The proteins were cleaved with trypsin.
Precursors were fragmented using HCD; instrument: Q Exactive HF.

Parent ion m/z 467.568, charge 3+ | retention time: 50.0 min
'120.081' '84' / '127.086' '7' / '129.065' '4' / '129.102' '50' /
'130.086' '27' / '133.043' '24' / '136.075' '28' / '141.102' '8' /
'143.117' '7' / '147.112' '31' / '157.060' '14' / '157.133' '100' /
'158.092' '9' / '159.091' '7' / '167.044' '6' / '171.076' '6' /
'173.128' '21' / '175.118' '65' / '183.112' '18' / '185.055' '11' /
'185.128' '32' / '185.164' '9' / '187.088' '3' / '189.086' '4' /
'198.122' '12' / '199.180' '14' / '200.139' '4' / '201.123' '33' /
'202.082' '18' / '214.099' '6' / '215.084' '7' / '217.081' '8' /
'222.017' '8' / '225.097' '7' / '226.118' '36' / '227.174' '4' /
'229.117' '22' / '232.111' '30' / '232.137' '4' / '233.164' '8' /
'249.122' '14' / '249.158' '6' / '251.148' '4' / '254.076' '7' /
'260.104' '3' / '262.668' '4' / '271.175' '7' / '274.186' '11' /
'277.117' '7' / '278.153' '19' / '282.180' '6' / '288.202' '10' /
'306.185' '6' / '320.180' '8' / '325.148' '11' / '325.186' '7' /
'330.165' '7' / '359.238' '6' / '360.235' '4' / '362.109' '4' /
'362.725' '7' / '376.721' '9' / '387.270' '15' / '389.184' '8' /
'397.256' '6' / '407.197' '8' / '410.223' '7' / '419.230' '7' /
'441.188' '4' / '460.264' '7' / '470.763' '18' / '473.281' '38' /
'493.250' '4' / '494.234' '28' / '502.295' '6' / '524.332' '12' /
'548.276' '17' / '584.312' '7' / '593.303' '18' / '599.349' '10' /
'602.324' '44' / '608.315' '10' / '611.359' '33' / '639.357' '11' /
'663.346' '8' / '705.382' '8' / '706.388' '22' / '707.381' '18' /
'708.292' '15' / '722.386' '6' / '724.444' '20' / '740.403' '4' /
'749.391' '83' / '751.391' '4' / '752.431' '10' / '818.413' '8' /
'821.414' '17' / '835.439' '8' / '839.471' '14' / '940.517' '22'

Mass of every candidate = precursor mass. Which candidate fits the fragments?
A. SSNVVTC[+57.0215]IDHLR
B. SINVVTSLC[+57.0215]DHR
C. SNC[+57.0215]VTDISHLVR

It is C, SNC[+57.0215]VTDISHLVR. Matched b and y fragment ions: 3 for A, 3 for B and 14 for C.

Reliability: high
Annotation: y1 = 175.118, y5 = 611.359, immonium C(cam) = 133.043, y8 = 940.517, y6 = 724.444, b2 = 202.082, y8++ = 470.763, y3 = 387.270, y7 = 839.471, y4 = 524.332, b2-NH3 = 185.055, y2 = 274.186, y1-NH3 = 158.092, y6++ = 362.725, y5++ = 306.185, y4++ = 262.668, b3 = 362.109